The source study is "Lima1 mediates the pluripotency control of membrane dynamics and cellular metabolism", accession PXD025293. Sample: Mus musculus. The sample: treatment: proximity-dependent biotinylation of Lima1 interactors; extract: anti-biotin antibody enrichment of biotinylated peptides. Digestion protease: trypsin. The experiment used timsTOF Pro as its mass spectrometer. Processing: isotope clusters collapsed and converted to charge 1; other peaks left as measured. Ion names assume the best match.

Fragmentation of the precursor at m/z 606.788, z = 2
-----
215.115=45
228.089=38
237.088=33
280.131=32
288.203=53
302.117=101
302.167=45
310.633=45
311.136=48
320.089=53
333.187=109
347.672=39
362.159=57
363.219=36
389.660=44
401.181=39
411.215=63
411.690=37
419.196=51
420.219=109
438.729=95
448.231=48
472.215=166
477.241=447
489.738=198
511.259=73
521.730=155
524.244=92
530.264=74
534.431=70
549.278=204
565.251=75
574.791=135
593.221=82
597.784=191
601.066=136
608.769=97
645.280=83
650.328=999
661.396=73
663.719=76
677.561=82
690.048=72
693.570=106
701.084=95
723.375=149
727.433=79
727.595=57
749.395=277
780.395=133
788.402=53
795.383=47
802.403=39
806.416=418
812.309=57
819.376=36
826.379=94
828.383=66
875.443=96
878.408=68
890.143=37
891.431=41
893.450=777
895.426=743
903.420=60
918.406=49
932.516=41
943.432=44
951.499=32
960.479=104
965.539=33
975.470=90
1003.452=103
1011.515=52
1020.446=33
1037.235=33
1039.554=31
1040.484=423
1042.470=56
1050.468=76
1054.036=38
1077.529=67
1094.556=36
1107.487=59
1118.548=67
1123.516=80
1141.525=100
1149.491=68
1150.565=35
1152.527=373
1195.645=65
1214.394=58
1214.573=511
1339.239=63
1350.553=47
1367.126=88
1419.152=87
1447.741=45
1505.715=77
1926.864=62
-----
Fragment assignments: 288.203 is y2 +LR, 448.231 is y3 +C[+57.0215], 549.278 is y4 +T, 650.328 is y5 +T, 749.395 is y6 +V, 806.416 is y7 +G, 893.450 is y8 +S, 1040.484 is y9 +M[+15.9949], 1141.525 is y10 +T, 788.402 is y7-18, 875.443 is y8-18, 1077.529 is y10-64, 1123.516 is y10-18, 302.117 is b3-18, 1020.446 is b10-18, 574.791 is parent-64^2, 597.784 is parent-18^2
Rank 1: ATM[+15.9949]SGVTTC[+57.0215]LR, probability 99%
Modifications: oxidation on M3 and carbamidomethylation on C9 | Molecular formula: C47H85N15O18S2 | Calculated monoisotopic mass: 1211.5638 Da | Bond coverage: 9 of 10 | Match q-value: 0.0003 | Residues whose order the peaks leave open: L10-R11